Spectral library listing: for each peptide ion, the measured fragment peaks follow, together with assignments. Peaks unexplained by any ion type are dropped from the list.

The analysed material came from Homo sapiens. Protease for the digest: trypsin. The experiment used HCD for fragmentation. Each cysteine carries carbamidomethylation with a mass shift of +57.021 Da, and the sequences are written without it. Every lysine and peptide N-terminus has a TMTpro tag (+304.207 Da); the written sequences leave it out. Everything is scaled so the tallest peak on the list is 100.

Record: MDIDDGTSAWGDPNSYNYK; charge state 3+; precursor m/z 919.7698
| 136.075 | 10 | <immonium Y>
| 159.091 | 100 | <immonium W>
| 184.107 | 11 | <internal PN-CO>
| 202.082 | 5 | <internal NS>
| 212.102 | 39 | <internal PN>
| 230.129 | 4 | <internal AW-CO>
| 231.061 | 6 | <internal DD>
| 258.123 | 7 | <internal AW>
| 278.113 | 4 | <internal YN>
| 281.124 | 17 | <internal PNS-H2O>
| 299.134 | 30 | <internal PNS>
| 305.215 | 15 | <tag ion>
| 344.145 | 4 | <internal DID>
| 359.134 | 12 | <internal WGD>
| 408.261 | 4 | <a1>
| 436.256 | 21 | <b1>
| 451.321 | 92 | <y1>
| 551.282 | 69 | <b2>
| 576.241 | 8 | <internal PNSYN>
| 586.306 | 6 | <y7-H2O++>
| 586.798 | 9 | <y7-NH3++>
| 595.312 | 16 | <y7++>
| 614.383 | 71 | <y2>
| 636.368 | 5 | <a3>
| 664.365 | 46 | <b3>
| 711.401 | 12 | <y3-NH3>
| 728.426 | 75 | <y3>
| 739.299 | 5 | <internal PNSYNY>
| 779.391 | 47 | <b4>
| 891.487 | 32 | <y4>
| 894.418 | 57 | <b5>
| 951.441 | 33 | <b6>
| 960.507 | 5 | <y5-H2O>
| 978.521 | 31 | <y5>
| 1024.495 | 6 | <a7>
| 1034.476 | 12 | <b7-H2O>
| 1052.485 | 18 | <b7>
| 1075.540 | 4 | <y6-NH3>
| 1092.569 | 5 | <y6>
| 1111.526 | 6 | <a8>
| 1121.507 | 32 | <b8-H2O>
| 1139.518 | 23 | <b8>
| 1172.584 | 10 | <y7-NH3>
| 1182.559 | 10 | <a9>
| 1189.615 | 37 | <y7>
| 1192.548 | 27 | <b9-H2O>
| 1210.555 | 34 | <b9>
| 1344.633 | 5 | <y9-NH3>
| 1361.667 | 12 | <y9>
| 1368.641 | 4 | <a10>
| 1396.629 | 8 | <b10>
| 1568.677 | 17 | <b12>
Conf.: near certain

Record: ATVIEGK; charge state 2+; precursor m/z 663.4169
| 201.123 | 3 | <internal TV>
| 305.214 | 26 | <tag ion>
| 348.257 | 13 | <a1>
| 376.252 | 44 | <b1>
| 449.307 | 5 | <a2>
| 451.321 | 61 | <y1>
| 459.288 | 5 | <b2-H2O>
| 477.299 | 38 | <b2>
| 508.341 | 52 | <y2>
| 548.373 | 100 | <a3>
| 558.358 | 12 | <b3-H2O>
| 576.367 | 57 | <b3>
| 619.375 | 7 | <y3-H2O>
| 637.383 | 35 | <y3>
| 654.415 | 5 | <precursor-H2O++>
| 661.458 | 4 | <a4>
| 689.452 | 37 | <b4>
| 750.467 | 36 | <y4>
| 818.493 | 38 | <b5>
| 849.536 | 13 | <y5>
| 875.522 | 6 | <b6>
| 950.582 | 20 | <y6>
Conf.: near certain